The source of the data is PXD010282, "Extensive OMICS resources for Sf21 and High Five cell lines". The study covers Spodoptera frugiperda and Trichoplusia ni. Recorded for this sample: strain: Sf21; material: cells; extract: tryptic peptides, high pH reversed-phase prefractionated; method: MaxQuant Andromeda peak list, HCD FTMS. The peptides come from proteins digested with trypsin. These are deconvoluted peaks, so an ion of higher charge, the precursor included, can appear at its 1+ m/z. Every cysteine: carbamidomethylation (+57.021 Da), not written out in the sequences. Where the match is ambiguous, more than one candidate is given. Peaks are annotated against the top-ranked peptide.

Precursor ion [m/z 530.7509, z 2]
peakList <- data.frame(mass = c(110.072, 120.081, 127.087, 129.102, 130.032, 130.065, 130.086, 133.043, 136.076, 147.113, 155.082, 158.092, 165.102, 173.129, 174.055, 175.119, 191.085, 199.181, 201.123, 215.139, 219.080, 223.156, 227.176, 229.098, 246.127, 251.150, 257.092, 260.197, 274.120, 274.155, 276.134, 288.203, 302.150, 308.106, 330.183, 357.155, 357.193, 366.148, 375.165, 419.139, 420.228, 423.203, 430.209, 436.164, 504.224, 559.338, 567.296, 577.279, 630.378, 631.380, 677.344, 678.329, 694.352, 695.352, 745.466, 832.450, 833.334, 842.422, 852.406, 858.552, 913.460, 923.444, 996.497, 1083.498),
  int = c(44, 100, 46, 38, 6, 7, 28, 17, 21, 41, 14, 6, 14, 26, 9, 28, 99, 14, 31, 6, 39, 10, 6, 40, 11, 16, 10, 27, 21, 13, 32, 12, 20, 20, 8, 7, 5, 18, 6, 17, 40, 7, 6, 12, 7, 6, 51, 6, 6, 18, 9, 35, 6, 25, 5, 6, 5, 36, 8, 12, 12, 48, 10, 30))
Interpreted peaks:
120.081	immonium F
191.085	a2
567.296	y4
147.113	y1
420.228	y3
219.080	b2
129.102	y1-H2O
842.422	y6
678.329	y5-NH3
276.134	FQ internal
130.086	y1-NH3
260.197	y2
695.352	y5
274.120	CL internal
302.150	b3-CH4SO
308.106	FC internal
366.148	b3
133.043	immonium C(cam)
155.082	b2-CH4SO
913.460	y7
436.164	QFC internal
246.127	CL-CO internal
423.203	FQF internal
577.279	b5-CH4SO
430.209	b4-CH4SO
Suggested sequence: M(ox)AFQFCLK (99%)
Calculated mass: 1059.4882 Da | Cleavages seen: 7 of 7 | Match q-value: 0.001 | Precursor neutral mass: 1059.487 Da | Order not fixed by the main ion series: none